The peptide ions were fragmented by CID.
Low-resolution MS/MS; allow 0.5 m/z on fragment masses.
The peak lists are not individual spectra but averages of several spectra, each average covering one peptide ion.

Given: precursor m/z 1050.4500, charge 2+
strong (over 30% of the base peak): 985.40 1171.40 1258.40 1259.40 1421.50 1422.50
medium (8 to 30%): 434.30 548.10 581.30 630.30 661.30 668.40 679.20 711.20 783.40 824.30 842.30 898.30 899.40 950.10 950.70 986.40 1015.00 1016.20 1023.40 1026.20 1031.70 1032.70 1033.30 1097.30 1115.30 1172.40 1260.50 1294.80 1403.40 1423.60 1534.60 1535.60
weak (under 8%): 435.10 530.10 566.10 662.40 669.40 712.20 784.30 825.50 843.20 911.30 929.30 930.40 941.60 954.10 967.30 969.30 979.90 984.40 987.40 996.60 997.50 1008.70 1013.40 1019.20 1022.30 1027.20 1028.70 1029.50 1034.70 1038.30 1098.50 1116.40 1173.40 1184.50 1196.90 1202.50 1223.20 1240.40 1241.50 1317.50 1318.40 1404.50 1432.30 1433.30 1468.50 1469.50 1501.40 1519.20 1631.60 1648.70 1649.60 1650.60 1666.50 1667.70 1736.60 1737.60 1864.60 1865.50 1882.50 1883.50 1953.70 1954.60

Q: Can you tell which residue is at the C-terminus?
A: Lysine (K)

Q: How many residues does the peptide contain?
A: It has 19 residues.

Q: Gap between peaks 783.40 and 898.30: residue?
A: Gap: 114.90 | Match: aspartate (D) | Residue mass: 115.03

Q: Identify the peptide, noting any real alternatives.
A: LSYSDIYSDASDDSFSEAK [almost certain, 99%]

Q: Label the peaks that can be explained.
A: 1421.50 (y13) | 1258.40 (y12) | 985.40 (y9) | 1422.50 (y13 iso1) | 1259.40 (y12 iso1) | 1171.40 (y11) | 898.30 (y8) | 986.40 (y9 iso1) | 1534.60 (y14) | 783.40 (y7) | 1172.40 (y11 iso1) | 548.10 (b5-H2O) | 668.40 (y6) | 824.30 (b7-H2O) | 661.30 (b6-H2O) | 711.20 (y13²⁺) | 679.20 (b6) | 1535.60 (y14 iso1) | 842.30 (b7) | 581.30 (y5) | 1115.30 (b10) | 434.30 (y4) | 1403.40 (y13-H2O) | 899.40 (y8 iso1) | 1240.40 (y12-H2O) | 1649.60 (y15) | 566.10 (b5) | 1317.50 (b12) | 1666.50 (b15) | 1648.70 (b15-H2O) | 843.20 (b7 iso1) | 967.30 (y9-H2O) | 1650.60 (y15 iso1) | 784.30 (y7 iso1) | 911.30 (b8-H2O) | 1116.40 (b10 iso1) | 1318.40 (b12 iso1) | 1953.70 (b18) | 1864.60 (b17-H2O) | 1184.50 (b11-H2O) | 669.40 (y6 iso1) | 1667.70 (b15 iso1) | 1202.50 (b11) | 929.30 (b8) | 1038.30 (y10-H2O) | 1954.60 (b18 iso1) | 662.40 (b6-H2O iso1) | 1865.50 (b17-H2O iso1) | 1631.60 (y15-H2O)

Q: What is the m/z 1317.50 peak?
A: You are looking at b12 at m/z 1317.50, which corresponds to the first 12 residues (LSYSDIYSDASD), charge 1+.

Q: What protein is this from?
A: CTP synthase 2 (Ctps2, Q5U2N0), residues 561 to 579.

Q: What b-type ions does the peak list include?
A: b5, b6, b7, b8, b10, b11, b12, b15 and b18.

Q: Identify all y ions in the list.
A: y4, y5, y6, y7, y8, y9, y11, y12, y13, y14 and y15.